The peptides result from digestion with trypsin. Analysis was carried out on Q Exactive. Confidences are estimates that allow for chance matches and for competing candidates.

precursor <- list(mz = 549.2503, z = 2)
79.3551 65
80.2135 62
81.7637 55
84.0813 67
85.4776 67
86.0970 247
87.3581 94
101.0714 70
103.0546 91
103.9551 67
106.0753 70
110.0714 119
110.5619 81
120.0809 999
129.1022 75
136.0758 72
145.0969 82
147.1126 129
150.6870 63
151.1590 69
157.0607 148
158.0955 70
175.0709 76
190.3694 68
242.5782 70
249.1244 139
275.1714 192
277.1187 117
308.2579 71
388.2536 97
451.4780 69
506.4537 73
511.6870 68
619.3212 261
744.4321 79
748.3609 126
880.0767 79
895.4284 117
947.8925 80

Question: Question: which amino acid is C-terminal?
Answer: Lysine (K).

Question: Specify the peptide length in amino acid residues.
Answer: 10 amino acid residues.

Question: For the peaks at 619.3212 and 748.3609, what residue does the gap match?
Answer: The step is 129.0397; glutamate (E) has residue mass 129.0426 and matches it.

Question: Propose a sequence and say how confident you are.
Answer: SDFEAC(cam)LGAK
Estimated confidence: 99%

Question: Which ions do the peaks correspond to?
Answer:
84.0813: imm K-NH3
86.0970: imm L/I
120.0809: imm F
129.1022: y(1)-H2O
147.1126: y(1)
175.0709: a(2)
249.1244: internal FE-CO
275.1714: y(3)
277.1187: internal FE
388.2536: y(4)
619.3212: y(6)
748.3609: y(7)
895.4284: y(8)

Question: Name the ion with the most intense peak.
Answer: m/z 120.0809 = imm F; the immonium ion of phenylalanine.

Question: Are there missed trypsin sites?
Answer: No site was missed.

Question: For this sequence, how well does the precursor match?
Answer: The error is +0.1 ppm relative to the theoretical m/z of 549.2502.

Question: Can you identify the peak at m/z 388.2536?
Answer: That's y(4) at m/z 388.2536, in other words the last 4 residues (LGAK), charge 1+.